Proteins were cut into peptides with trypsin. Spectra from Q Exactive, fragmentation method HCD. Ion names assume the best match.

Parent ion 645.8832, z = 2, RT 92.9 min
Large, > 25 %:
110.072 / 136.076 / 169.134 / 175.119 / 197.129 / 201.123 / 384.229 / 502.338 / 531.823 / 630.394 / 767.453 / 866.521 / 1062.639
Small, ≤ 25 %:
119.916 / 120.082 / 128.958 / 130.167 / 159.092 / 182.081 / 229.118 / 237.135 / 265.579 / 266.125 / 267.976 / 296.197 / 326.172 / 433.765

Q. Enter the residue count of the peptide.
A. 11 residues in total.

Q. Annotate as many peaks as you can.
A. 110.072 (imm. H), 169.134 (PV-CO internal), 175.119 (y(1)), 197.129 (PV internal), 201.123 (a(2)), 229.118 (b(2)), 237.135 (VH internal), 266.125 (HQ internal), 296.197 (PVV internal), 326.172 (b(3)), 384.229 (y(6) 2+), 433.765 (y(7) 2+), 502.338 (y(4)), 531.823 (y(9) 2+), 630.394 (y(5)), 767.453 (y(6)), 866.521 (y(7)), 1062.639 (y(9))

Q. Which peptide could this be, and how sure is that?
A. DIPVVHQLLTR (99%)

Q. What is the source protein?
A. Glycylpeptide N-tetradecanoyltransferase 1 (NMT1, P30419), residues 345 to 355.

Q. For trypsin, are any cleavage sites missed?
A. No, none.

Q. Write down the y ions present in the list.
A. y1, y4, y5, y6, y7 and y9.